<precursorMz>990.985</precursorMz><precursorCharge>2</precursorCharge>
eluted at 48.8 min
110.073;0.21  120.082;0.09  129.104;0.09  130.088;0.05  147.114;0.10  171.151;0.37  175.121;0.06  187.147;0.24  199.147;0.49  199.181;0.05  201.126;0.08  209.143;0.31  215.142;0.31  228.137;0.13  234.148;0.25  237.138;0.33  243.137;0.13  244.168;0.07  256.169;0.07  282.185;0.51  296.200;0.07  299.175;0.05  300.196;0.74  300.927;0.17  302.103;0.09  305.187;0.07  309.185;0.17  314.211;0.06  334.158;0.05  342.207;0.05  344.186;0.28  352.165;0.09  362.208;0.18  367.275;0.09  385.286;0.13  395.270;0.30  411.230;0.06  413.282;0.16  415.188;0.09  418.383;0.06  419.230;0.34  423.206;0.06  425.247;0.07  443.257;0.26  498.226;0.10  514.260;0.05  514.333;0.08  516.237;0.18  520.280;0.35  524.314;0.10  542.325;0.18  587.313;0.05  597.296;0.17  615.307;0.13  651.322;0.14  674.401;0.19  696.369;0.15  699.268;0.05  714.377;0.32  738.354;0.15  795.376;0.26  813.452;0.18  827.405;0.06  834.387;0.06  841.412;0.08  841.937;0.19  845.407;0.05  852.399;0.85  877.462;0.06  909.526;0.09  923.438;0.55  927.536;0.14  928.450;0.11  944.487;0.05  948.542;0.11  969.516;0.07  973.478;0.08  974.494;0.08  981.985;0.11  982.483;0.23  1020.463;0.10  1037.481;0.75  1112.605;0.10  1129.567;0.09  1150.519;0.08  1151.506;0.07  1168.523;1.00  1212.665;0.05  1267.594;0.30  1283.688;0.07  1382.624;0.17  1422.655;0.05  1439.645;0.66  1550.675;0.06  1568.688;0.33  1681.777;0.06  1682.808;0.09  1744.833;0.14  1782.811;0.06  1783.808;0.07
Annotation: 147.114: y1+ +K | 234.148: y2+ +S | 305.187: y3+ +A | 362.208: y4+ +G | 419.230: y5+ +G | 520.280: y6+ +T | 651.322: y7+ +M | 738.354: y8+ +S | 795.376: y9+ +G | 852.399: y10+ +G | 923.438: y11+ +A | 1037.481: y12+ +N | 1168.523: y13+ +M | 1267.594: y14+ +V | 1382.624: y15+ +D | 1439.645: y16+ +G | 1568.688: y17+ +E | 1681.777: y18+ +L | 1782.811: y19+ +T | 199.147: b2+ +VV | 300.196: b3+ +T | 413.282: b4+ +L | 542.325: b5+ +E | 714.377: b7+ +GD | 813.452: b8+ +V | 944.487: b9+ +M | 1129.567: b11+ +NA | 129.104: y1-H2O+ | 130.088: y1-NH3+ | 834.387: y10-H2O+ | 1020.463: y12-NH3+ | 1150.519: y13-H2O+ | 1151.506: y13-NH3+ | 1550.675: y17-H2O+ | 282.185: b3-H2O+ | 395.270: b4-H2O+ | 524.314: b5-H2O+ | 696.369: b7-H2O+ | 171.151: a2+ | 385.286: a4+ | 514.333: a5+ | 981.985: precursor-H2O++ | 187.147: internal TL-CO | 201.126: internal VT | 215.142: internal TL | 243.137: internal LE | 296.200: internal VTL-H2O | 302.103: internal EGD | 314.211: internal VTL | 344.186: internal TLE | 415.188: internal LEGD | 443.257: internal VTLE | 982.483: precursor-H2O++ iso1 | 1783.808: y19+ iso1
Peptide call: VVTLEGDVMNAGGSMTGGASK
Confidence in the match: 0.99
Not ruled out: none found
Calculated monoisotopic mass: 1979.9292 Da; Matched intensity: 73%; Bond coverage: 19 of 20; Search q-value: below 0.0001; Taxon: Carnobacterium divergens; Order taken from the database: none

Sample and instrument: Conditions of this sample: material: bacterial cells; medium: meat simulation medium; time: exponential growth phase. The proteins were cleaved with trypsin. Measured on Q Exactive HF-X (HCD).